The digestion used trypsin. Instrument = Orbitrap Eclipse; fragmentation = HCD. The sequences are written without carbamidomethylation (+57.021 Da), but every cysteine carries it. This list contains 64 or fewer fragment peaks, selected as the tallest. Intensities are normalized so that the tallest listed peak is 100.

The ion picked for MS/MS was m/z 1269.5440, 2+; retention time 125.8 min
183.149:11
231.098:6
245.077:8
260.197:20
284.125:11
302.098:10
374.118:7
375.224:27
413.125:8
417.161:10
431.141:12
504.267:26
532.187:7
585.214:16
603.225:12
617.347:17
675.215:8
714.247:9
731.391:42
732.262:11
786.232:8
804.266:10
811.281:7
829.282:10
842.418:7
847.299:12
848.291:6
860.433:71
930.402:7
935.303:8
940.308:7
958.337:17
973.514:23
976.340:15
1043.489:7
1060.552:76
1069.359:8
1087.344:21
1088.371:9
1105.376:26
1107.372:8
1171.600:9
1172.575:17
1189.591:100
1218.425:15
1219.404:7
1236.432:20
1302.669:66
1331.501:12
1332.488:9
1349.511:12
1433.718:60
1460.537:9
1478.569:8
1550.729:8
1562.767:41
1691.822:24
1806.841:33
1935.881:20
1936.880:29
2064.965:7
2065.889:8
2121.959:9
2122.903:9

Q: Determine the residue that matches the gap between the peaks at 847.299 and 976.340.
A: A gap of 129.041 fits glutamate (E), residue mass 129.043.

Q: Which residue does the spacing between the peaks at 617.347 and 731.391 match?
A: gap=114.044; residue=asparagine (N); residue mass=114.043

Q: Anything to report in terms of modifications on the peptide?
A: None to report.

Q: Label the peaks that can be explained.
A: {"260.197": "y2", "375.224": "y3", "504.267": "y4", "617.347": "y5", "731.391": "y6", "860.433": "y7", "973.514": "y8", "1060.552": "y9", "1189.591": "y10", "1302.669": "y11", "1433.718": "y12", "1562.767": "y13", "1691.822": "y14", "1806.841": "y15", "1935.881": "y16", "2121.959": "y18", "417.161": "b4", "603.225": "b6", "732.262": "b7", "847.299": "b8", "976.340": "b9", "1105.376": "b10", "1236.432": "b11", "1349.511": "b12", "1478.569": "b13", "842.418": "y7-H2O", "1171.600": "y10-H2O", "1172.575": "y10-NH3", "284.125": "b3-H2O", "585.214": "b6-H2O", "714.247": "b7-H2O", "829.282": "b8-H2O", "958.337": "b9-H2O", "1218.425": "b11-H2O", "1331.501": "b12-H2O", "1460.537": "b13-H2O", "231.098": "int TE", "245.077": "int ED", "302.098": "int EDG", "374.118": "int EED", "431.141": "int EDGE", "1936.880": "y16 13C"}

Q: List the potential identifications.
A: ATEDGEEDEEMIESIENLEDLK
How sure: 0.99

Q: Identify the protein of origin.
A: DNA replication licensing factor MCM2 (Mcm2, G3H7V9), residues 158 to 179 (other genes whose proteins hold it: 1).

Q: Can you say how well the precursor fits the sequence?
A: Referenced to the computed m/z of 1269.5498, the error is -4.6 ppm.

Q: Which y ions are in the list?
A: y2, y3, y4, y5, y6, y7, y8, y9, y10, y11, y12, y13, y14, y15, y16 and y18.